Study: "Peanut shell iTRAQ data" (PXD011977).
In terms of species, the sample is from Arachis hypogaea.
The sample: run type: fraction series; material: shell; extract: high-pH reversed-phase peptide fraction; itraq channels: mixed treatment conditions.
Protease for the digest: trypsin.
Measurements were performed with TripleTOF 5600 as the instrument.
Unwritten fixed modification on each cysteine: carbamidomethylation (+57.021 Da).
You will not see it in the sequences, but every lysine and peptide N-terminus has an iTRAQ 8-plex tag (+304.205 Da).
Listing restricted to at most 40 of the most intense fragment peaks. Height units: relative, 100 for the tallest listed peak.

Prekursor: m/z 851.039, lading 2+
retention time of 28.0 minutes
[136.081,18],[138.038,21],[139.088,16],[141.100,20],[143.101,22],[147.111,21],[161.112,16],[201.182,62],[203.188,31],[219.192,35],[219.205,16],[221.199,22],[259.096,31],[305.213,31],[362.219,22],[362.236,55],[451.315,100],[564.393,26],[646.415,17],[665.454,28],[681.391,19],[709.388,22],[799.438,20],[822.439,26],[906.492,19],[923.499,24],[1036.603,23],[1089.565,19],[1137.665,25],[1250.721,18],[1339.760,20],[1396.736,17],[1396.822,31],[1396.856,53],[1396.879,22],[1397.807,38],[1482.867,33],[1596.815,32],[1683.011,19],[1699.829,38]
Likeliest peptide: GPSYLTLTLK (firm)
Formula: C65[13C]14H133N17[15N]2O21 | Calculated monoisotopic mass: 1700.0334 Da | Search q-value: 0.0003
Peak assignments: 305.213 [cleaved tag], 362.236 [b1], 451.315 [y1], 564.393 [y2], 665.454 [y3], 681.391 [a4], 709.388 [b4], 923.499 [b6], 1036.603 [b7], 1137.665 [b8], 1250.721 [b9]